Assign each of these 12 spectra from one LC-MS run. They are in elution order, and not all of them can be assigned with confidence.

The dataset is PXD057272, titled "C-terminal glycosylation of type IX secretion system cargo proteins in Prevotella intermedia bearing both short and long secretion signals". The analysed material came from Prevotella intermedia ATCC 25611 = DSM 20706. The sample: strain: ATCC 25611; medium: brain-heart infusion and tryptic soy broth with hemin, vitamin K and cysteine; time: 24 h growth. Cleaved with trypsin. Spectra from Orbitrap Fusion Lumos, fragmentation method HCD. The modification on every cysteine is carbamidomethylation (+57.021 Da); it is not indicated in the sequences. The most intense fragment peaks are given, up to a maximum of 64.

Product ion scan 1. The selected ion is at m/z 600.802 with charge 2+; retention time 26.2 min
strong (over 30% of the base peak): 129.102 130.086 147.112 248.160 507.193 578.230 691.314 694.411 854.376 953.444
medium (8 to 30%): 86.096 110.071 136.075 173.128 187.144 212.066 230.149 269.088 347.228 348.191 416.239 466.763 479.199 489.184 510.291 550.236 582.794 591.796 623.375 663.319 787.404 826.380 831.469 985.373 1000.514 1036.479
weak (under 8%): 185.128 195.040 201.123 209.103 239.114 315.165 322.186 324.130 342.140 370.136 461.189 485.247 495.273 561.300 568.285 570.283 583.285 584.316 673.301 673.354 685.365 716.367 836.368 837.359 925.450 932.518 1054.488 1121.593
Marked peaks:
m/z 147.112: y1 +K
m/z 248.160: y2 +T
m/z 347.228: y3 +V
m/z 510.291: y4 +Y
m/z 623.375: y5 +I
m/z 694.411: y6 +A
m/z 831.469: y7 +H
m/z 416.239: y7(2+)
m/z 932.518: y8 +T
m/z 466.763: y8(2+)
m/z 495.273: y9(2+) +G
m/z 212.066: b2 +N(-nh3)N
m/z 269.088: b3 +G
m/z 370.136: b4 +T
m/z 507.193: b5 +H
m/z 578.230: b6 +A
m/z 691.314: b7 +I
m/z 854.376: b8 +Y
m/z 953.444: b9 +V
m/z 1054.488: b10 +T
m/z 129.102: y1-H2O
m/z 130.086: y1-NH3
m/z 230.149: y2-H2O
m/z 195.040: b2-NH3
m/z 489.184: b5-H2O
m/z 673.301: b7-H2O
m/z 836.368: b8-H2O
m/z 1036.479: b10-H2O
m/z 342.140: a4
m/z 479.199: a5
m/z 550.236: a6
m/z 663.319: a7
m/z 826.380: a8
m/z 925.450: a9
m/z 591.796: p-H2O(2+)
m/z 173.128: VT-CO internal
m/z 185.128: AI internal
m/z 201.123: VT internal
m/z 209.103: HA internal
m/z 239.114: TH internal
m/z 322.186: HAI internal
m/z 348.191: AIY internal
m/z 485.247: HAIY internal
m/z 86.096: imm L/I
m/z 110.071: imm H
m/z 136.075: imm Y
Peptide call: N(-nh3)NGTHAIYVTK
ID confidence: 0.35
Runners-up: NN(-nh3)GTHAIYVTK (confidence 0.35)
Measured neutral mass: 1199.589 Da

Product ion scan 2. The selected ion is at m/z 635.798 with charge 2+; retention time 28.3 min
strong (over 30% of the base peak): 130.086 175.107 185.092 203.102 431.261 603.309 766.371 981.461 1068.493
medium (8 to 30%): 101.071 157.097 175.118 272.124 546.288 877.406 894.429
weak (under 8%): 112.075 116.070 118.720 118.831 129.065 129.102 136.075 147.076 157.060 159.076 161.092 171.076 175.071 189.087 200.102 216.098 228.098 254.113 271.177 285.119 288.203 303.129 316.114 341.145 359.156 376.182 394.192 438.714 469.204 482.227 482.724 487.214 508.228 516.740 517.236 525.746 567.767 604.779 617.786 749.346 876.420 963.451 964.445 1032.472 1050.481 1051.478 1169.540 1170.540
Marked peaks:
m/z 175.118: y1 +R
m/z 288.203: y2 +L
m/z 431.261: y3 +E(me)
m/z 546.288: y4 +D
m/z 603.309: y5 +G
m/z 766.371: y6 +Y
m/z 894.429: y7 +Q
m/z 981.461: y8 +S
m/z 1068.493: y9 +S
m/z 1169.540: y10 +T
m/z 203.102: b2 +TT
m/z 271.177: y2-NH3
m/z 749.346: y6-NH3
m/z 876.420: y7-H2O
m/z 877.406: y7-NH3
m/z 438.714: y7-H2O(2+)
m/z 963.451: y8-H2O
m/z 482.227: y8-H2O(2+)
m/z 482.724: y8-NH3(2+)
m/z 1050.481: y9-H2O
m/z 525.746: y9-H2O(2+)
m/z 185.092: b2-H2O
m/z 272.124: b3-H2O
m/z 359.156: b4-H2O
m/z 487.214: b5-H2O
m/z 175.107: a2
m/z 147.076: SS-CO internal
m/z 157.060: SS-H2O internal
m/z 161.092: TS-CO internal
m/z 171.076: TS-H2O internal
m/z 175.071: SS internal
m/z 189.087: TS internal
m/z 216.098: SQ internal
m/z 285.119: SSQ-H2O internal
m/z 303.129: SSQ internal
m/z 316.114: GDE(me) internal
m/z 101.071: imm Q
m/z 136.075: imm Y
m/z 1051.478: y9-H2O iso1
m/z 1170.540: y10 iso1
Peptide call: TTSSQYGDE(me)LR
ID confidence: 0.90
Mods: methylation on E9; Calculated mass: 1269.5837 Da; Bonds covered: 10 of 10; Measured neutral mass: 1269.581 Da

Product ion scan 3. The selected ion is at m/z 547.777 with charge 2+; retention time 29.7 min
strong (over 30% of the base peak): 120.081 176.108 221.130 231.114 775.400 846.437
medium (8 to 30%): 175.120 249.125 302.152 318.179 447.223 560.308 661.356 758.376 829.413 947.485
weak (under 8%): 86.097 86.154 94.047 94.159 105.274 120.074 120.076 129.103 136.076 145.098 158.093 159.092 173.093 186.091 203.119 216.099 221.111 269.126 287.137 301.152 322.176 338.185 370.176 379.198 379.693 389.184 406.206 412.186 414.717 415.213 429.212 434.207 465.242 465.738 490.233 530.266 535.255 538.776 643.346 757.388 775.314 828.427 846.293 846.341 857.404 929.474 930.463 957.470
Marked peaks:
m/z 175.120: y1 +R
m/z 318.179: y2 +E(me)
m/z 447.223: y3 +E
m/z 560.308: y4 +I
m/z 661.356: y5 +T
m/z 775.400: y6 +N
m/z 846.437: y7 +A
m/z 947.485: y8 +T
m/z 249.125: b2 +FT
m/z 434.207: b4 +AN
m/z 535.255: b5 +T
m/z 158.093: y1-NH3
m/z 301.152: y2-NH3
m/z 429.212: y3-H2O
m/z 643.346: y5-H2O
m/z 322.176: y5-H2O(2+)
m/z 757.388: y6-H2O
m/z 758.376: y6-NH3
m/z 379.198: y6-H2O(2+)
m/z 379.693: y6-NH3(2+)
m/z 828.427: y7-H2O
m/z 829.413: y7-NH3
m/z 414.717: y7-H2O(2+)
m/z 415.213: y7-NH3(2+)
m/z 929.474: y8-H2O
m/z 930.463: y8-NH3
m/z 465.242: y8-H2O(2+)
m/z 465.738: y8-NH3(2+)
m/z 231.114: b2-H2O
m/z 302.152: b3-H2O
m/z 221.130: a2
m/z 538.776: p-H2O(2+)
m/z 145.098: TA-CO internal
m/z 173.093: TA internal
m/z 216.099: NT internal
m/z 269.126: TAN-H2O internal
m/z 287.137: TAN internal
m/z 86.097: imm L/I
m/z 120.081: imm F
Peptide call: FTANTIEE(me)R
ID confidence: 0.90
Mods: methylation on E8; Calculated mass: 1093.5404 Da; Bonds covered: 8 of 8; Measured neutral mass: 1093.539 Da

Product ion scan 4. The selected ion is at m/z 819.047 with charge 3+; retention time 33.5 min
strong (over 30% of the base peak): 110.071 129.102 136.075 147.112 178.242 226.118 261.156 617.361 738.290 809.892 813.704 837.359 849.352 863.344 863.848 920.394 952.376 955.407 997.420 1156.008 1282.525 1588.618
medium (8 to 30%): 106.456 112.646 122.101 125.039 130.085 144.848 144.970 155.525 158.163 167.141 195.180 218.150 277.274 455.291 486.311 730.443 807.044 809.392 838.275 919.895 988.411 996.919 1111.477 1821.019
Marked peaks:
m/z 147.112: y1 +K
m/z 261.156: y2 +N
m/z 617.361: y6
m/z 730.443: y7 +I
m/z 809.892: y17(2+)
m/z 738.290: b6
m/z 837.359: b7 +V
m/z 952.376: b8 +N(deam)
m/z 1588.618: b16
m/z 863.344: b17(2+) +H
m/z 919.895: b18(2+) +I
m/z 955.407: b19(2+) +A
m/z 129.102: y1-H2O
m/z 130.085: y1-NH3
m/z 996.919: b20-H2O(2+)
m/z 997.420: b20-NH3(2+)
m/z 110.071: imm H
m/z 136.075: imm Y
m/z 863.848: b17(2+) iso1
m/z 920.394: b18(2+) iso1
Peptide call: MGYDRDVN(deam)GGSGASGYHIATALNK
ID confidence: 0.90
Mods: deamidation on N8; Calculated mass: 2454.1234 Da; Bonds covered: 9 of 23; Measured neutral mass: 2454.119 Da

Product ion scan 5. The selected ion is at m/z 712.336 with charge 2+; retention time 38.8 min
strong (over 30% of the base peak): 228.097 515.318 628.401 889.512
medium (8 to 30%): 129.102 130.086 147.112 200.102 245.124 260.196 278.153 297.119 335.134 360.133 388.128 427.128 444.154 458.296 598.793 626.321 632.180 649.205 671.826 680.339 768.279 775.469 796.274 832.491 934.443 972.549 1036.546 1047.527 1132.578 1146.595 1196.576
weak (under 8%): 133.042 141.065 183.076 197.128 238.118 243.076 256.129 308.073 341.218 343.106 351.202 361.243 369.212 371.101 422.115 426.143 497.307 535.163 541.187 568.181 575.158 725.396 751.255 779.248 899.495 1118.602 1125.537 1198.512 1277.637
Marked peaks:
m/z 147.112: y1 +K
m/z 260.196: y2 +I
m/z 361.243: y3 +T
m/z 458.296: y4 +P
m/z 515.318: y5 +G
m/z 628.401: y6 +I
m/z 775.469: y7 +F
m/z 832.491: y8 +G
m/z 889.512: y9 +G
m/z 1036.546: y10 +M(ox)
m/z 1196.576: y11 +C
m/z 598.793: y11(2+)
m/z 228.097: b2 +(+26)-SN
m/z 388.128: b3 +C
m/z 535.163: b4 +M(ox)
m/z 649.205: b6 +GG
m/z 796.274: b7 +F
m/z 129.102: y1-H2O
m/z 130.086: y1-NH3
m/z 497.307: y5-H2O
m/z 972.549: y10-CH4SO
m/z 1132.578: y11-CH4SO
m/z 371.101: b3-NH3
m/z 575.158: b5-NH3
m/z 632.180: b6-NH3
m/z 779.248: b7-NH3
m/z 200.102: a2
m/z 360.133: a3
m/z 768.279: a7
m/z 680.339: p-CH4SO(2+)
m/z 238.118: GPT-H2O internal
m/z 256.129: GPT internal
m/z 308.073: CM(ox) internal
m/z 369.212: IGPT internal
m/z 422.115: NCM(ox) internal
m/z 133.042: imm C(cam)
Peptide call: (+26)-SNCM(ox)GGFIGPTIK
ID confidence: 0.75
Measured neutral mass: 1422.657 Da

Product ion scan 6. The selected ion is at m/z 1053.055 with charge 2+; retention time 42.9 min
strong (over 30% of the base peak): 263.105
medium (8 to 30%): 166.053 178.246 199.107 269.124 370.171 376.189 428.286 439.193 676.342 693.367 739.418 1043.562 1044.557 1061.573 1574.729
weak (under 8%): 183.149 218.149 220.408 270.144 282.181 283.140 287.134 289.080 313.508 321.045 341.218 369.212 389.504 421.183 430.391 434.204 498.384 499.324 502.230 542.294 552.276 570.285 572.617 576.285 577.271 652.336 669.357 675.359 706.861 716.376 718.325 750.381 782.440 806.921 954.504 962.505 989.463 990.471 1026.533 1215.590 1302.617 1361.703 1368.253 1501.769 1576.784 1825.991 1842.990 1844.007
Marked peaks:
m/z 166.053: y1 +M(ox)
m/z 263.105: y2 +P
m/z 376.189: y3 +L
m/z 693.367: b6
m/z 962.505: b9 +PAT
m/z 1061.573: b10 +V
m/z 1842.990: b18
m/z 199.107: y2-CH4SO
m/z 1026.533: y10-H2O
m/z 576.285: b5-H2O
m/z 577.271: b5-NH3
m/z 675.359: b6-H2O
m/z 676.342: b6-NH3
m/z 1043.562: b10-H2O
m/z 706.861: b14-H2O(2+)
m/z 750.381: b15-H2O(2+)
m/z 806.921: b16-H2O(2+)
m/z 1825.991: b18-NH3
m/z 270.144: PAT internal
m/z 283.140: PAN internal
m/z 369.212: VPAT internal
m/z 370.171: PANS internal
m/z 570.285: PANSSI internal
m/z 1044.557: b10-H2O iso1
m/z 1844.007: b18 iso1
Peptide call: QLHSQVPATVPANSSIVLPM(ox)
ID confidence: 0.80
Runners-up: QLHSQVPATVPANSSIVLP(ox)M (confidence 0.05)
Measured neutral mass: 2104.095 Da

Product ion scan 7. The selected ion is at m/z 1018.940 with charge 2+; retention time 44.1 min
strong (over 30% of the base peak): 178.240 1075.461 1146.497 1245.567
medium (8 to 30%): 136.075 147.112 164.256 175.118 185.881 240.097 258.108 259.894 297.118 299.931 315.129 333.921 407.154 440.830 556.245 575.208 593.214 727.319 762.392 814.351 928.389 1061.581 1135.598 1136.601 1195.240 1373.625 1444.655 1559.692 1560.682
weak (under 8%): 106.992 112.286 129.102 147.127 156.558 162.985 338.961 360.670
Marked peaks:
m/z 175.118: y1 +R
m/z 727.319: y6
m/z 814.351: y7 +S
m/z 928.389: y8 +N
m/z 1075.461: y9 +F
m/z 1146.497: y10 +A
m/z 1245.567: y11 +V
m/z 1373.625: y12 +Q
m/z 1444.655: y13 +A
m/z 1559.692: y14 +D
m/z 258.108: b2 +(ac)-NT
m/z 315.129: b3 +G
m/z 593.214: b5 +YD
m/z 240.097: b2-H2O
m/z 297.118: b3-H2O
m/z 575.208: b5-H2O
m/z 407.154: GYDA internal
m/z 136.075: imm Y
Peptide call: (ac)-NTGYDAQVAFNSGNSMYR
ID confidence: 0.80
Measured neutral mass: 2035.865 Da

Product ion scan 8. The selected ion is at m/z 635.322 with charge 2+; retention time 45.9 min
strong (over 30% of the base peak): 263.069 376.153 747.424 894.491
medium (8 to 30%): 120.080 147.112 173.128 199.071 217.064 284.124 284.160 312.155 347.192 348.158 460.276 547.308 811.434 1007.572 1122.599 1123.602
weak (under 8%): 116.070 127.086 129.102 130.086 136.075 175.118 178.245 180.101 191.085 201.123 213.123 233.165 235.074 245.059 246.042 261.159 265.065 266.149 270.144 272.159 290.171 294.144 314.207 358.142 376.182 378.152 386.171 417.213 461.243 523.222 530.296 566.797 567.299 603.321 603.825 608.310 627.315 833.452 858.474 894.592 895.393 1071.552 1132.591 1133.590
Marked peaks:
m/z 147.112: y1 +K
m/z 290.171: y2 +E(me)
m/z 347.192: y3 +G
m/z 460.276: y4 +L
m/z 547.308: y5 +S
m/z 747.424: y7 +LS
m/z 894.491: y8 +F
m/z 1007.572: y9 +I
m/z 1122.599: y10 +D
m/z 263.069: b2 +M(ox)D
m/z 376.153: b3 +I
m/z 523.222: b4 +F
m/z 129.102: y1-H2O
m/z 130.086: y1-NH3
m/z 272.159: y2-H2O
m/z 199.071: b2-CH4SO
m/z 245.059: b2-H2O
m/z 312.155: b3-CH4SO
m/z 358.142: b3-H2O
m/z 235.074: a2
m/z 348.158: a3
m/z 603.321: p-CH4SO(2+)
m/z 173.128: LS-CO internal
m/z 201.123: LS internal
m/z 233.165: IF-CO internal
m/z 261.159: IF internal
m/z 120.080: imm F
m/z 603.825: p-CH4SO(2+) iso1
m/z 1123.602: y10 iso1
Peptide call: M(ox)DIFLSSLGE(me)K
ID confidence: 0.90
Mods: oxidation on M1 and methylation on E10; Calculated mass: 1268.6322 Da; Bonds covered: 9 of 10; Measured neutral mass: 1268.629 Da

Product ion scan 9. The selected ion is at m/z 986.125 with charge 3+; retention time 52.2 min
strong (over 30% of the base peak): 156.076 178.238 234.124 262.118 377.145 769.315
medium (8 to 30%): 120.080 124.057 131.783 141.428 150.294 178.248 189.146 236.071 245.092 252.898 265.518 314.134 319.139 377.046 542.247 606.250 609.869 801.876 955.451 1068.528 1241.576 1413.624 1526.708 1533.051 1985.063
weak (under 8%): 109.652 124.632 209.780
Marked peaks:
m/z 156.076: y1 +H
m/z 319.139: y2 +Y
m/z 606.250: y5 +GTE
m/z 769.315: y6 +Y
m/z 1413.624: y12
m/z 1526.708: y13 +I
m/z 262.118: b2 +NF
m/z 377.145: b3 +D
m/z 245.092: b2-NH3
m/z 234.124: a2
m/z 314.134: PTD internal
m/z 542.247: PTDLD internal
m/z 120.080: imm F
Peptide call: NFDVPTDLDYLHITTNNTIYGTEYH
ID confidence: 0.90
Mods: none; Calculated mass: 2955.3563 Da; Bonds covered: 8 of 24; Measured neutral mass: 2955.353 Da

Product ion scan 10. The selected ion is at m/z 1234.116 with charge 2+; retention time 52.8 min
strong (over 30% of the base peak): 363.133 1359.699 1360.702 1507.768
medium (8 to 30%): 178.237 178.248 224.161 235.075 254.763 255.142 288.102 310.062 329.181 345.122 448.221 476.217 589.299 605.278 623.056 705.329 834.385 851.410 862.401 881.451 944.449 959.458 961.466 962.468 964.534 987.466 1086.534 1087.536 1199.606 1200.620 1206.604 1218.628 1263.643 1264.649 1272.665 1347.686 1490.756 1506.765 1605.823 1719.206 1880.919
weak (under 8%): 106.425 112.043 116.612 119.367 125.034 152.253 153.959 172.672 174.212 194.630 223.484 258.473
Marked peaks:
m/z 1359.699: y14
m/z 1506.765: y15 +F
m/z 1605.823: y16 +V
m/z 235.075: b2 +M(ox)S
m/z 363.133: b3 +Q
m/z 476.217: b4 +L
m/z 589.299: b5 +L
m/z 862.401: b8 +DSA
m/z 961.466: b9 +V
m/z 345.122: b3-H2O
m/z 944.449: b9-NH3
m/z 448.221: a4
m/z 329.181: SQL internal
m/z 962.468: b9 iso1
m/z 1360.702: y14 iso1
m/z 1507.768: y15 iso1
Peptide call: M(ox)SQLLDSAVFPGNQGGPLEHVIAA
ID confidence: 0.90
Mods: oxidation on M1; Calculated mass: 2466.2213 Da; Bonds covered: 7 of 23; Measured neutral mass: 2466.217 Da

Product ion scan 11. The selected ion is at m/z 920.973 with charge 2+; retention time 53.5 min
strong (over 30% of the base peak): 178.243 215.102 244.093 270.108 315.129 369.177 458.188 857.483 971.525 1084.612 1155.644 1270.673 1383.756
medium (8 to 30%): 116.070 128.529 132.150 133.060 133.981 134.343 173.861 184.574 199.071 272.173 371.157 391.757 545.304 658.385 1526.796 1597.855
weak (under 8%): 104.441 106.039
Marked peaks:
m/z 545.304: y4
m/z 658.385: y5 +I
m/z 857.483: y7 +AQ
m/z 971.525: y8 +N
m/z 1084.612: y9 +L
m/z 1155.644: y10 +A
m/z 1270.673: y11 +D
m/z 1383.756: y12 +I
m/z 1597.855: y14 +AE(me)
m/z 244.093: b2 +DQ
m/z 315.129: b3 +A
m/z 458.188: b4 +E(me)
m/z 215.102: AE(me) internal
Peptide call: DQAE(me)IDALNAQINE(me)LR
ID confidence: 0.90
Mods: methylation on E4 and methylation on E14; Calculated mass: 1839.9327 Da; Bonds covered: 10 of 15; Measured neutral mass: 1839.931 Da

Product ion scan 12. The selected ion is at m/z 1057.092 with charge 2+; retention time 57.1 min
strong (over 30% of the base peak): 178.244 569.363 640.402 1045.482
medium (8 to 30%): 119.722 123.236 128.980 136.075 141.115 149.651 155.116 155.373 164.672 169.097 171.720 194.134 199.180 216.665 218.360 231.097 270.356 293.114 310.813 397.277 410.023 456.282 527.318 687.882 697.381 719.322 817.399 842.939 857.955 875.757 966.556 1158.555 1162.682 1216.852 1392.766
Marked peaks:
m/z 456.282: b4
m/z 569.363: b5 +I
m/z 640.402: b6 +A
m/z 966.556: b10
m/z 1162.682: b12 +PV
m/z 1392.766: b14 +TE
m/z 842.939: b16(2+) +YE
m/z 687.882: b14-H2O(2+)
m/z 719.322: PVTEYE internal
m/z 136.075: imm Y
Peptide call: EKVVIAPASAPVTEYELIIA
ID confidence: 0.90
Mods: none; Calculated mass: 2112.1718 Da; Bonds covered: 7 of 19; Measured neutral mass: 2112.169 Da